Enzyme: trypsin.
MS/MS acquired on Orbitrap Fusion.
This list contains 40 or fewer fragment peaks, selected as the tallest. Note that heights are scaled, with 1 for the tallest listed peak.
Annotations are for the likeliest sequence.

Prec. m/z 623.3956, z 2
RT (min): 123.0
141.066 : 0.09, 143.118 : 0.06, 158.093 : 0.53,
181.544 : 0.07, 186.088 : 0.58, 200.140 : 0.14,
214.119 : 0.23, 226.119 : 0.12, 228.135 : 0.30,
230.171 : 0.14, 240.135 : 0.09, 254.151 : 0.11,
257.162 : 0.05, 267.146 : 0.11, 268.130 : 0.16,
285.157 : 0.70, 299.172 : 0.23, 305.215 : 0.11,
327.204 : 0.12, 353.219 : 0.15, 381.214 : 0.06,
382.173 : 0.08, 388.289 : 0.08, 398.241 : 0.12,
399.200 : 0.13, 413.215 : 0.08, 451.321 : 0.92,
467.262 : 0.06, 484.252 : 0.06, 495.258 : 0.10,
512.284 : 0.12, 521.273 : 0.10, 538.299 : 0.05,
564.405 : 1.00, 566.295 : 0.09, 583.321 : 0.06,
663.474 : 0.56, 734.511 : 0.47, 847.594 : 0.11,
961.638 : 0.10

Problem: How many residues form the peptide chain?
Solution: It has 9 residues.

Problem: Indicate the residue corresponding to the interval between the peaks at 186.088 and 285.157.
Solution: Peak-to-peak difference 99.069; matches valine (V), residue mass 99.068.

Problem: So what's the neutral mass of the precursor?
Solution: (m/z − 1.00728) × 2 = 1244.777 Da.

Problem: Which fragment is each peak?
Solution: y2 at 564.405, y1 at 451.321, b3 at 285.157, b2 at 186.088, y3 at 663.474, a2 at 158.093, y4 at 734.511, int(NL) at 228.135, int(NLA) at 299.172, int(VN) at 214.119, b3-NH3 at 268.130, int(NL-CO) at 200.140, b4 at 399.200, b5 at 512.284, int(VNL) at 327.204, int(AVNL) at 398.241, whole tag at 305.215, y5 at 847.594, b3-H2O at 267.146, b5-NH3 at 495.258, y6 at 961.638, b6-NH3 at 566.295, b4-NH3 at 382.173, b6 at 583.321, a3 at 257.162

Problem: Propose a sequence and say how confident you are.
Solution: NAVNLAVLK[+304.2071]
Estimated probability: 99%

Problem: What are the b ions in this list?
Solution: b2, b3, b4, b5 and b6.